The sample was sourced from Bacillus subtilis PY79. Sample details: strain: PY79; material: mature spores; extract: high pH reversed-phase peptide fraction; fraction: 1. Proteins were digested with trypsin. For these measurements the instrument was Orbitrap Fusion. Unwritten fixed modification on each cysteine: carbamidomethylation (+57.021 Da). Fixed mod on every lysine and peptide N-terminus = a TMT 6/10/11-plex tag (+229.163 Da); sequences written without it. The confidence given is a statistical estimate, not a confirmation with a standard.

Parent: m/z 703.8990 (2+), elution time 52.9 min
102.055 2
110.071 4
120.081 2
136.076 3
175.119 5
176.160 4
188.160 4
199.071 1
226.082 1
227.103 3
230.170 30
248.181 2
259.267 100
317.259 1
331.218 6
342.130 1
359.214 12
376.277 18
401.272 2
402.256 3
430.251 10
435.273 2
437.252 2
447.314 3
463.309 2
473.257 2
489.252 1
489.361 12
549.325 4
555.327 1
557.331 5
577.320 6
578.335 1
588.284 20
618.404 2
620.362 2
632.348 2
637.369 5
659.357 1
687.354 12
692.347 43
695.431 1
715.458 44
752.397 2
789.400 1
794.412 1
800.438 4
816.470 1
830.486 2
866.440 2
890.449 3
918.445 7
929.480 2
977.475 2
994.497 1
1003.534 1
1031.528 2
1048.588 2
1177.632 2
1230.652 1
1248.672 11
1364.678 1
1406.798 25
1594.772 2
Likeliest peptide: EAFDPEIK
Est. probability: 0.99
Modified residues: only the fixed ones
Chemical formula: C59[13C]8H105N11[15N]2O19
Monoisotopic mass: 1405.7859 Da
Precursor mass error: -1.7 ppm
Matched intensity: 52%
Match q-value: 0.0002
Fragment matches:
ion	m/z
Imm-E	102.055
Imm-F	120.081
intact tag	230.170
a1	331.218
int(DPE)	342.130
b1	359.214
y1	376.277
a2	402.256
b2	430.251
y2	489.361
a3	549.325
b3	577.320
y3	618.404
b4	692.347
y4	715.458
b5	789.400
y5	830.486
a6	890.449
b6	918.445
a7	1003.534
b7	1031.528
y7	1048.588
parent	1406.798
Probable co-eluting peptide: SSIDALEGESVSEDSK/3 at m/z 704.36, with y2 463.309, y3 578.335, b4 632.348, y5 794.412, b6 816.470, y13 1594.772